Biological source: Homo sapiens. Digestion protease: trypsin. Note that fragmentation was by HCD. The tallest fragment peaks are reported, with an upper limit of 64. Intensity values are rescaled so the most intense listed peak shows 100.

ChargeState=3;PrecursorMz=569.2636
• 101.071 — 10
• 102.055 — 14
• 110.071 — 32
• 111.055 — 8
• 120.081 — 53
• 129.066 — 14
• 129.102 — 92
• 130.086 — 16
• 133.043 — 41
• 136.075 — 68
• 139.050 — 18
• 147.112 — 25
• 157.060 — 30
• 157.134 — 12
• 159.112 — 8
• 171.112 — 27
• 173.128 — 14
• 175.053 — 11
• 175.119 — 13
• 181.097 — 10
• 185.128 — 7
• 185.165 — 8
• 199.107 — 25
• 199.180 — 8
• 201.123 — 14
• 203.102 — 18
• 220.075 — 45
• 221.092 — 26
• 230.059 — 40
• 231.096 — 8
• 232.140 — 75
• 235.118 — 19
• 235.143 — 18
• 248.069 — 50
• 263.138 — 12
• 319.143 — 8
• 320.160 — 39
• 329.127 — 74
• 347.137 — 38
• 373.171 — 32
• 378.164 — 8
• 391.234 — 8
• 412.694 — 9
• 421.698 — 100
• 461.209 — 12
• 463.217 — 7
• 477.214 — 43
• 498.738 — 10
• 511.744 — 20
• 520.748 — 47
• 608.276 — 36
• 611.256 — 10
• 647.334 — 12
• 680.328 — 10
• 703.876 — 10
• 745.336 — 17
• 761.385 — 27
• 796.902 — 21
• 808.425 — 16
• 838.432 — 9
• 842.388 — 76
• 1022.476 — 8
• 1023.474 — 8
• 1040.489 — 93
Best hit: C(cam)SVYGVPTPHFNDGR
Confidence in the match: firm
Calculated mass: 1704.7678 Da
Mass error: +0.7 ppm
Intensity explained: 70%
Protein match: EF-hand domain-containing family member B (EFHB, Q8N7U6)
Residues: 445-459
Species: Homo sapiens
Annotation:
Imm-H	110.071
Imm-F	120.081
a1	133.043
Imm-Y	136.075
internal PT-CO	171.112
y1	175.119
internal PT-H2O	181.097
internal PT	199.107
a2	220.075
internal YG	221.092
b2-H2O	230.059
y2	232.140
internal PH	235.118
internal VY-CO	235.143
b2	248.069
internal VY	263.138
a3	319.143
internal VYG	320.160
b3-H2O	329.127
b3	347.137
y6²⁺	373.171
y7-H2O²⁺	412.694
y7²⁺	421.698
y4	461.209
y8-H2O²⁺	463.217
y9-H2O²⁺	511.744
y9²⁺	520.748
y5	608.276
internal PHFND	611.256
y12²⁺	680.328
y6	745.336
y7	842.388
y9-H2O	1022.476
y9-H2O+i	1023.474
y9	1040.489